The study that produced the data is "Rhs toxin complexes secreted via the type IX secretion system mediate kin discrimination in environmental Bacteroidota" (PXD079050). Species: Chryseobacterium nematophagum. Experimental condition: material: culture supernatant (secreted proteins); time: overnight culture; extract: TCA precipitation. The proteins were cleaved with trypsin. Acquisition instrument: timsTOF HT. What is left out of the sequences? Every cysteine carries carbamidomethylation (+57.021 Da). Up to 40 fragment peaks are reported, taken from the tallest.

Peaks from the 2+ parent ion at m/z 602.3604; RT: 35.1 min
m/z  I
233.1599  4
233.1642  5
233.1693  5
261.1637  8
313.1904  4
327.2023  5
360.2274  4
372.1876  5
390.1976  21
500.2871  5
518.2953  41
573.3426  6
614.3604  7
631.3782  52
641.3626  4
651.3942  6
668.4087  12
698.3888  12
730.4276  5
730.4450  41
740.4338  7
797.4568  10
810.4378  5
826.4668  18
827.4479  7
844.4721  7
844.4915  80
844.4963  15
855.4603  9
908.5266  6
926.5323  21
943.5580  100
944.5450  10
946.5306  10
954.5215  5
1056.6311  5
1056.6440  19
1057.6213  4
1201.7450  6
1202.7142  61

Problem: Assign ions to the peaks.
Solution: 390.1976 -> y3+, 518.2953 -> y4+, 631.3782 -> y5+, 730.4450 -> y6+, 844.4915 -> y7+, 943.5580 -> y8+, 1056.6440 -> y9+, 261.1637 -> b2+, 360.2274 -> b3+, 573.3426 -> b5+, 1057.6213 -> b9+, 372.1876 -> y3-H2O+, 500.2871 -> y4-H2O+, 614.3604 -> y5-NH3+, 826.4668 -> y7-H2O+, 926.5323 -> y8-NH3+, 668.4087 -> b6-H2O+, 233.1642 -> a2+, 313.1904 -> internal VNV, 327.2023 -> internal IVN

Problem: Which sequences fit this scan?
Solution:
1. FIVNVLKNEK | very strong